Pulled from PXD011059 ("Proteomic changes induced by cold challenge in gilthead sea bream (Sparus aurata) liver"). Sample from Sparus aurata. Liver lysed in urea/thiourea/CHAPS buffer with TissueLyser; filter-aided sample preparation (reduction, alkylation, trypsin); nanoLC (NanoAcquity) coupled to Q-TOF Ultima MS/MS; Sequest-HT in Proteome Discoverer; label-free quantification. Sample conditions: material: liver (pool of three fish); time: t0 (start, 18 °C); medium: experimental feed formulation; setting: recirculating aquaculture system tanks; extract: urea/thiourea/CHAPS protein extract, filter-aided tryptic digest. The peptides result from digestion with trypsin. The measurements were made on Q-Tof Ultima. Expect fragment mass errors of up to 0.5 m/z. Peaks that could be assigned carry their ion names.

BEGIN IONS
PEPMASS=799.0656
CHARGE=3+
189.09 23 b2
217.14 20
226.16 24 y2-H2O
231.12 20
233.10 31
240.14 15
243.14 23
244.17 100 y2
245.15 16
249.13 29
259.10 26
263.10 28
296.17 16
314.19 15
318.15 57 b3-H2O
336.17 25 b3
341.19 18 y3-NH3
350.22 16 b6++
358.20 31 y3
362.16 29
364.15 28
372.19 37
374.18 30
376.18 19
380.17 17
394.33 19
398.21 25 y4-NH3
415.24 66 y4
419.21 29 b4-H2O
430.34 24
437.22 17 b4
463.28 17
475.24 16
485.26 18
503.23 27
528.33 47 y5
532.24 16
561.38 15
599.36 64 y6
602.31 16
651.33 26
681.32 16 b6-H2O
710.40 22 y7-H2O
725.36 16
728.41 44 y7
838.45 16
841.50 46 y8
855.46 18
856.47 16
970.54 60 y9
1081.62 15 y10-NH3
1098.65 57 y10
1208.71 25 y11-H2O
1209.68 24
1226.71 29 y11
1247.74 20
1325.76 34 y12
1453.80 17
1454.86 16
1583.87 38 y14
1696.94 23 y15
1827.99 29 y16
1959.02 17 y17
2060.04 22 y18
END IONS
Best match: TSFTMMIEEVQKELEALGNPK (near certain, 99%)
Mods: none
Chemical formula: C104H171N25O35S2
Calculated monoisotopic mass: 2394.1811 Da
Precursor mass error: -2.6 ppm
Matched intensity: 58%
Organism: Sparus aurata
Observed mass: 2394.175 Da
Stretches of unproven order: T1-S2, P20-K21